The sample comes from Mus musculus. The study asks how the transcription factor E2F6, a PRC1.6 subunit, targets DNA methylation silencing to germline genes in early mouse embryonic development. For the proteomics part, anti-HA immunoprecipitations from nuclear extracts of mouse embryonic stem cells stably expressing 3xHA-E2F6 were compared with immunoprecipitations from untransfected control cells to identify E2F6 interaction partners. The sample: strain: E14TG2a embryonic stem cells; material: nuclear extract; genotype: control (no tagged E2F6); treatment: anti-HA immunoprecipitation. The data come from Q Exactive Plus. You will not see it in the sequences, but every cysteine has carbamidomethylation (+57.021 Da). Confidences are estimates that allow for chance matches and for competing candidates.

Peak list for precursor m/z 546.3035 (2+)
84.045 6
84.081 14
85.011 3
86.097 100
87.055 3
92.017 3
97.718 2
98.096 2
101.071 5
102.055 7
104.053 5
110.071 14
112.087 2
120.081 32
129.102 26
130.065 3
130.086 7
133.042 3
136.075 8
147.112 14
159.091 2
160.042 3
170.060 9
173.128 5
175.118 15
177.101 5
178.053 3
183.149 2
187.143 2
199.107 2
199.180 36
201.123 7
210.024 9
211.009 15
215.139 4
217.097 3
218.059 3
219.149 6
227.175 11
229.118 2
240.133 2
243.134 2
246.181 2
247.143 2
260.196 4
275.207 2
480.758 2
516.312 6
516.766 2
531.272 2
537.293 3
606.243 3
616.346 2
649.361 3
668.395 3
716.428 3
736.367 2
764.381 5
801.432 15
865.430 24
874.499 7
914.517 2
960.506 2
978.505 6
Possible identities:
- ILTDEM(+15.99)LLK 99%
Monoisotopic mass: 1090.5944 Da
Mass error: -1.8 ppm
Intensity explained: 58%
Bonds covered: 6 of 8
Order taken from the database: E5-L7
Peak identities:
84.045 6 imm E-H2O
84.081 14 imm K-NH3
85.011 3 ?
86.097 100 imm L/I
87.055 3 ?
92.017 3 ?
97.718 2 ?
98.096 2 ?
101.071 5 ?
102.055 7 imm E
104.053 5 imm M
110.071 14 ?
112.087 2 ?
120.081 32 ?
129.102 26 y1-H2O
130.065 3 ?
130.086 7 y1-NH3
133.042 3 ?
136.075 8 ?
147.112 14 y1
159.091 2 ?
160.042 3 ?
170.060 9 ?
173.128 5 ?
175.118 15 ?
177.101 5 ?
178.053 3 ?
183.149 2 ?
187.143 2 int. LT-CO
199.107 2 ?
199.180 36 a2
201.123 7 ?
210.024 9 ?
211.009 15 ?
215.139 4 int. LT
217.097 3 ?
218.059 3 ?
219.149 6 ?
227.175 11 b2
229.118 2 ?
240.133 2 ?
243.134 2 ?
246.181 2 ?
247.143 2 ?
260.196 4 y2
275.207 2 ?
480.758 2 y8-H2O^2+
516.312 6 ?
516.766 2 ?
531.272 2 ?
537.293 3 precursor-H2O^2+
606.243 3 ?
616.346 2 ?
649.361 3 y5
668.395 3 ?
716.428 3 ?
736.367 2 ?
764.381 5 y6
801.432 15 y7-CH4SO
865.430 24 y7
874.499 7 ?
914.517 2 y8-CH4SO
960.506 2 y8-H2O
978.505 6 y8